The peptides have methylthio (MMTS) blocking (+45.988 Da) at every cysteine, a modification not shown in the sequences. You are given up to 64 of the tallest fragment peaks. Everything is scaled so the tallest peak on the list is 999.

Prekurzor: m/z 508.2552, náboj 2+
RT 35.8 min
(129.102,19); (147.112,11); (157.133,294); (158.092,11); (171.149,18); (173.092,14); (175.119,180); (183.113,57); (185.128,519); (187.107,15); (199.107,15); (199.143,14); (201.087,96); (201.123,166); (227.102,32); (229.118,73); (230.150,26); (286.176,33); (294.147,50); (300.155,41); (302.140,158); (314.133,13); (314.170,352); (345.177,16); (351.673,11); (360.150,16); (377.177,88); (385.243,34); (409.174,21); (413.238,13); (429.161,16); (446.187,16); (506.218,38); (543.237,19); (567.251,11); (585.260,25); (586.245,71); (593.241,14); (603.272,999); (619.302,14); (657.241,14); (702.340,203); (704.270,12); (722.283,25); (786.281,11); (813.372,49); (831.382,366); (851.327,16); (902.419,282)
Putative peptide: IAEVPESDR - 0.99
Theoretical neutral mass: 1014.4982 Da
Explained intensity: 91%
Backbone bonds with an ion: 7 of 8
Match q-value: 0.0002
Organism: Marchantia polymorpha
Precursor neutral mass: 1014.496 Da
Order not shown by the fragments: S7-D8
Peak identities:
* 157.133 = a2
* 158.092 = y1-17
* 173.092 = internal AE-28
* 175.119 = y1
* 185.128 = b2
* 199.107 = internal PE-28
* 201.087 = internal AE
* 201.123 = internal EV-28
* 227.102 = internal PE
* 229.118 = internal EV
* 286.176 = a3
* 300.155 = internal AEV
* 302.140 = y5^2
* 314.133 = internal PES
* 314.170 = b3
* 351.673 = y6^2
* 360.150 = y3-17
* 377.177 = y3
* 385.243 = a4
* 413.238 = b4
* 429.161 = internal PESD
* 506.218 = y4
* 585.260 = y5-18
* 586.245 = y5-17
* 603.272 = y5
* 702.340 = y6
* 813.372 = y7-18
* 831.382 = y7
* 902.419 = y8

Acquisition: Species of origin: Marchantia polymorpha. Proteolysis was carried out with trypsin. MS/MS on Orbitrap Exploris 480, fragmentation by HCD.